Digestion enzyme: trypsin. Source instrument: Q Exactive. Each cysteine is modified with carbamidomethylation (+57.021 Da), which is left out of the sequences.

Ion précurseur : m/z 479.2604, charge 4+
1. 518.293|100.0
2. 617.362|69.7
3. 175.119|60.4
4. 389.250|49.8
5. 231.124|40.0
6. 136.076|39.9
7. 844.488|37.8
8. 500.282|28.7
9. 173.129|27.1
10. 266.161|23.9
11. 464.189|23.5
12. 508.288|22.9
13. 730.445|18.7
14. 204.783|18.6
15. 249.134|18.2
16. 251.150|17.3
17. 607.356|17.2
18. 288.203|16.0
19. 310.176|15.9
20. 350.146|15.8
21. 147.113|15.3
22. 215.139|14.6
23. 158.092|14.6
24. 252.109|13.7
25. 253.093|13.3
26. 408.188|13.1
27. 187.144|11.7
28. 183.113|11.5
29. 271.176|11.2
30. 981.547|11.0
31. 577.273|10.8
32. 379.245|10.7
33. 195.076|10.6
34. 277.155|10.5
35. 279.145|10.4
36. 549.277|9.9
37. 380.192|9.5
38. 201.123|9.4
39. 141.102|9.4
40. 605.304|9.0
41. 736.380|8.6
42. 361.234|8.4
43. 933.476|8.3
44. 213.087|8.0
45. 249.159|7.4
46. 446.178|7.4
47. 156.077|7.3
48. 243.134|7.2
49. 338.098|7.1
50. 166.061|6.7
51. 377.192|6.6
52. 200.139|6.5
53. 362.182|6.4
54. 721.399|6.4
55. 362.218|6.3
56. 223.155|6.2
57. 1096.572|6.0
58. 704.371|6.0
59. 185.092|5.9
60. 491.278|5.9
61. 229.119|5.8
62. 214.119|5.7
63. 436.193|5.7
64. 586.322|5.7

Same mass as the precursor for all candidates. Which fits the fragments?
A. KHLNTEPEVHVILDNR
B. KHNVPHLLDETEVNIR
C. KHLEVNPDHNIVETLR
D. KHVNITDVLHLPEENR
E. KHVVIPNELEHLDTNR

Choice C (KHLEVNPDHNIVETLR). Ion types: b and y; matched: 3 for A, 3 for B, 16 for C, 2 for D and 2 for E.

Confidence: high, 99%
Fragment matches: 175.119 is y1, 288.203 is y2, 389.250 is y3, 518.293 is y4, 617.362 is y5, 730.445 is y6, 844.488 is y7, 981.547 is y8, 491.278 is y8++, 1096.572 is y9, 266.161 is b2, 379.245 is b3, 508.288 is b4, 607.356 is b5, 721.399 is b6, 933.476 is b8, 158.092 is y1-NH3, 271.176 is y2-NH3, 500.282 is y4-H2O, 249.134 is b2-NH3, 361.234 is b3-H2O, 362.218 is b3-NH3, 704.371 is b6-NH3, 185.092 is internal PD-CO, 187.144 is internal TL-CO, 201.123 is internal EV-CO, 213.087 is internal PD, 214.119 is internal VN, 215.139 is internal TL, 223.155 is internal HL-CO, 229.119 is internal EV, 243.134 is internal LE, 251.150 is internal HL, 252.109 is internal HN, 253.093 is internal DH, 350.146 is internal PDH, 362.182 is internal HLE-H2O, 380.192 is internal HLE, 464.189 is internal NPDH, 577.273 is internal PDHNI